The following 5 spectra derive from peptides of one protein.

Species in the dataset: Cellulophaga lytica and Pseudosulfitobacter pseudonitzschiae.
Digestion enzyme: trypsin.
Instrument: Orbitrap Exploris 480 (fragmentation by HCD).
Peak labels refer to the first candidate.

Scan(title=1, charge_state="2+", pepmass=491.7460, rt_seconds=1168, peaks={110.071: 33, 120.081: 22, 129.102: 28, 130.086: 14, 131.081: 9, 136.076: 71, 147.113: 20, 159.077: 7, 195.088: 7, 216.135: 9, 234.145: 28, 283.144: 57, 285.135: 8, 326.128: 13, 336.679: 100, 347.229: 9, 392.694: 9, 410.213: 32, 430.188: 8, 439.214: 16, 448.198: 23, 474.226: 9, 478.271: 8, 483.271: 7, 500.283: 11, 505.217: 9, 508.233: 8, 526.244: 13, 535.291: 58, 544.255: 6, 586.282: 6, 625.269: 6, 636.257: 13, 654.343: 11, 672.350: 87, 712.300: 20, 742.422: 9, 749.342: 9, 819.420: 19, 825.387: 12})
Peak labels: immonium H 110.071, immonium F 120.081, y1-H2O 129.102, y1-NH3 130.086, immonium Y 136.076, y1 147.113, internal HG 195.088, y2-H2O 216.135, y2 234.145, a2 283.144, internal FH 285.135, internal HGM 326.128, y6²⁺ 336.679, y3 347.229, y7²⁺ 410.213, b3-H2O 430.188, internal HGML 439.214, b3 448.198, y4 478.271, b4 505.217, y5 535.291, b5 636.257, y6-H2O 654.343, y6 672.350, b6 749.342, y7 819.420
Best match: YFHGMLSK
P(correct): 0.99

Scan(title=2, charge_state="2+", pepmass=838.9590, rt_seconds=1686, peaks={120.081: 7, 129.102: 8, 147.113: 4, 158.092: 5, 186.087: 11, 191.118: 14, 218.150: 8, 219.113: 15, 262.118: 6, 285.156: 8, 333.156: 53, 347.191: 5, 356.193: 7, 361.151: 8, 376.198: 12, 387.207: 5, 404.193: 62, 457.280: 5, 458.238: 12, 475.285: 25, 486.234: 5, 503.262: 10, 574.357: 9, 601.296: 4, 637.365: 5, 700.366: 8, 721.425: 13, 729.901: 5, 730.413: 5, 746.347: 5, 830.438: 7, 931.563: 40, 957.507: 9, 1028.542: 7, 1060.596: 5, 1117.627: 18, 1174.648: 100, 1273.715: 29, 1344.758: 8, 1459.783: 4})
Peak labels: immonium F 120.081, y1-H2O 129.102, y1 147.113, internal NA-CO 158.092, internal NA 186.087, a2 191.118, y2 218.150, b2 219.113, internal FN 262.118, internal NAV 285.156, b3 333.156, y3 347.191, a4 376.198, b4 404.193, y4-H2O 457.280, y4 475.285, b5-NH3 486.234, b5 503.262, y5 574.357, y12²⁺ 637.365, y6 721.425, y14²⁺ 729.901, b8 746.347, prec-NH3²⁺ 830.438, y8 931.563, y9 1060.596, y10 1117.627, y11 1174.648, y12 1273.715, y13 1344.758
Best match: AFNAVGGEPIFVKEAK
P(correct): 0.99

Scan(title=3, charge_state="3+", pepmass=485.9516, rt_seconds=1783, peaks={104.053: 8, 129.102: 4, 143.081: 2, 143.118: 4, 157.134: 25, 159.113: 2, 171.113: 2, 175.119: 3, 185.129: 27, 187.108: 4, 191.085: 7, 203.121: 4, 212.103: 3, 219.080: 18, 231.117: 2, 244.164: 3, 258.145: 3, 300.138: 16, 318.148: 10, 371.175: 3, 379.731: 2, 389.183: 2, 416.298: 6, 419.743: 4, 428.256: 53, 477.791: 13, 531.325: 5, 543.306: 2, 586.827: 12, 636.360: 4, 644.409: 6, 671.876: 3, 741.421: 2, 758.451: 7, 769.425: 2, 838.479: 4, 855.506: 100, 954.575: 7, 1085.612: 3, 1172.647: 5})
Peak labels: immonium M 104.053, internal AV-CO 143.118, a2 157.134, internal VS-CO 159.113, internal AV 171.113, y1 175.119, b2 185.129, internal VS 187.108, internal SM-CO 191.085, internal MV-CO 203.121, internal PN 212.103, internal SM 219.080, internal MV 231.117, internal AVS 258.145, internal VSM-H2O 300.138, internal VSM 318.148, y6²⁺ 379.731, internal AVSM 389.183, y3 416.298, y7-NH3²⁺ 419.743, y7²⁺ 428.256, y8²⁺ 477.791, y4 531.325, y9²⁺ 543.306, y10²⁺ 586.827, y11²⁺ 636.360, y5 644.409, y12²⁺ 671.876, y6-NH3 741.421, y6 758.451, y7-NH3 838.479, y7 855.506, y8 954.575, y9 1085.612, y10 1172.647
Best match: LAVSMVPNIDKIR
P(correct): 0.99

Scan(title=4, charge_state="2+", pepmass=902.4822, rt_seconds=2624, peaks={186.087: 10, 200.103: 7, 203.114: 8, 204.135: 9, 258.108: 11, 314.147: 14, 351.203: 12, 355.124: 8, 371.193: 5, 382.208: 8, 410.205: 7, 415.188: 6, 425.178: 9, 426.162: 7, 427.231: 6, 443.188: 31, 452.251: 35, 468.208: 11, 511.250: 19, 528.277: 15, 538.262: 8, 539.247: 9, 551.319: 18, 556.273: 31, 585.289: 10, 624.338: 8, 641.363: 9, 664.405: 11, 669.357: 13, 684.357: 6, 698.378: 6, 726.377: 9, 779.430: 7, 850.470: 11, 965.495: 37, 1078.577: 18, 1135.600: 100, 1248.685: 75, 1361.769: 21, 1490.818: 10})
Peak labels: b3 186.087, internal AQ 200.103, y2 204.135, internal QE 258.108, b4 314.147, y3 351.203, internal QEI 371.193, b5-H2O 425.178, b5-NH3 426.162, b5 443.188, y4 452.251, a6 528.277, b6-H2O 538.262, b6-NH3 539.247, y5 551.319, b6 556.273, a7 641.363, y6 664.405, b7 669.357, b8 726.377, y7 779.430, y8 850.470, y9 965.495, y10 1078.577, y11 1135.600, y12 1248.685, y13 1361.769, y14 1490.818
Best match: GGAQEILGIDADIVTFGK
P(correct): 0.99

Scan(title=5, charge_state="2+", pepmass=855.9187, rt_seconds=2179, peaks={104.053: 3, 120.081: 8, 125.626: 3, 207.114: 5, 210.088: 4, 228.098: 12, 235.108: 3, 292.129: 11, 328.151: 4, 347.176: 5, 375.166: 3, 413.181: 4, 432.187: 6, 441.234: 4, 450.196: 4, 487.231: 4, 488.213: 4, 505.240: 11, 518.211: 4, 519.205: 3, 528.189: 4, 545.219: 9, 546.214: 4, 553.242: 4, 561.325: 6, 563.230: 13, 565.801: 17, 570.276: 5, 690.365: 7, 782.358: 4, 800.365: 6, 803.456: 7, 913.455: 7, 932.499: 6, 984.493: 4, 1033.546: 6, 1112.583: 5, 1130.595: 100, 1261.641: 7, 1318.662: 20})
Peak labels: immonium M 104.053, immonium F 120.081, internal SF-CO 207.114, b3-H2O 228.098, internal SF 235.108, internal SFG 292.129, internal PTE 328.151, b4-H2O 375.166, b5-H2O 432.187, internal PTEI 441.234, b5 450.196, y5 561.325, b6-H2O 563.230, y10²⁺ 565.801, internal PTEIE 570.276, y6 690.365, y7 803.456, y8 932.499, y9 1033.546, y10-H2O 1112.583, y10 1130.595, y11 1261.641, y12 1318.662
Best match: GTSFGMPTEIETELAK
P(correct): 0.99

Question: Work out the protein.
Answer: Glutamate-1-semialdehyde 2,1-aminomutase (hemL, F0RBQ2, Cellulophaga lytica).

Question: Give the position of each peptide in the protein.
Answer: AFNAVGGEPIFVKEAK (27-42), GTSFGMPTEIETELAK (84-99), LAVSMVPNIDKIR (100-112), GGAQEILGIDADIVTFGK (250-267), YFHGMLSK (384-391).

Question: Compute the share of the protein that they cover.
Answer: covered=71; length=426 residues; coverage=17%